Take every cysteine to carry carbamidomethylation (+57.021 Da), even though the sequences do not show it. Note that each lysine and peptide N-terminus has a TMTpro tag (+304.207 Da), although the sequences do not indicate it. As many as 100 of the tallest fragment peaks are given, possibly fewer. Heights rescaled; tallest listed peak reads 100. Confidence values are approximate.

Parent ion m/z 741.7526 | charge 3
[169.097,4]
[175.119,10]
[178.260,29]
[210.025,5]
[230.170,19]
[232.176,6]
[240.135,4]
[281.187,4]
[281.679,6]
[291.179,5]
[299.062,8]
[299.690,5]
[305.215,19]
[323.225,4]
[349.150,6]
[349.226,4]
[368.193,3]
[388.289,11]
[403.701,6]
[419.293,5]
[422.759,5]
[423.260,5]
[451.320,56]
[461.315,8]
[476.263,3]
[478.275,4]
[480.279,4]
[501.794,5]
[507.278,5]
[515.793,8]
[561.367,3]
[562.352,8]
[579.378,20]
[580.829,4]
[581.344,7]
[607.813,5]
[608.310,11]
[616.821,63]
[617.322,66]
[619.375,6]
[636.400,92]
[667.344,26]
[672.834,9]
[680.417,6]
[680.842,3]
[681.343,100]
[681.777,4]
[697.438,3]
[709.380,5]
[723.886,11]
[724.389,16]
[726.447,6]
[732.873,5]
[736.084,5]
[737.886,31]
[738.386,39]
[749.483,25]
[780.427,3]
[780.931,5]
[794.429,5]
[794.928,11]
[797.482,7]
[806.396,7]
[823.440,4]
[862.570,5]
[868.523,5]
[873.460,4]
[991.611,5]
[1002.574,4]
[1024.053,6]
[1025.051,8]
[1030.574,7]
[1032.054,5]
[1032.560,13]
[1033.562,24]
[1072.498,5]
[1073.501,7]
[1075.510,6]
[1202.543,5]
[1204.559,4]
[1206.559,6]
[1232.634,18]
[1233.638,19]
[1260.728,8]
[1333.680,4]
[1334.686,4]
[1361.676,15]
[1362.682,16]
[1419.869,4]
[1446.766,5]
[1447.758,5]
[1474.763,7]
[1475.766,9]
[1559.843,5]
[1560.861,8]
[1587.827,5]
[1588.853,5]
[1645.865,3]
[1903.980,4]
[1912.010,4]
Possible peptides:
1. RHVFGESDELIGQK [near certain, 99%]
Modified residues: only the fixed ones
Calculated mass: 2222.2305 Da
Error: +2.5 ppm
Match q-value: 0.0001
Matched peaks: 451.320 [y1] | 579.378 [y2] | 636.400 [y3] | 749.483 [y4] | 862.570 [y5] | 991.611 [y6] | 461.315 [b1] | 299.690 [b2 2+] | 697.438 [b3] | 349.226 [b3 2+] | 422.759 [b4 2+] | 1030.574 [b6] | 515.793 [b6 2+] | 1232.634 [b8] | 616.821 [b8 2+] | 1361.676 [b9] | 681.343 [b9 2+] | 1474.763 [b10] | 737.886 [b10 2+] | 794.429 [b11 2+] | 561.367 [y2-H2O] | 562.352 [y2-NH3] | 281.679 [y2-NH3 2+] | 619.375 [y3-NH3] | 873.460 [y13-NH3 2+] | 581.344 [b2-NH3] | 291.179 [b2-NH3 2+] | 680.417 [b3-NH3] | 507.278 [b6-NH3 2+] | 607.813 [b8-H2O 2+] | 608.310 [b8-NH3 2+] | 672.834 [b9-NH3 2+] | 1002.574 [a6] | 1333.680 [a9] | 1446.766 [a10] | 305.215 [intact tag] | 423.260 [b4 2+ isotope] | 617.322 [b8 2+ isotope] | 738.386 [b10 2+ isotope] | 1233.638 [b8 isotope] | 1334.686 [a9 isotope] | 1362.682 [b9 isotope] | 1447.758 [a10 isotope] | 1475.766 [b10 isotope]

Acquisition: Sample species: Mus musculus. Experimental condition: material: heart. For digestion, trypsin was used. MS/MS on Orbitrap Fusion Lumos, fragmentation by HCD.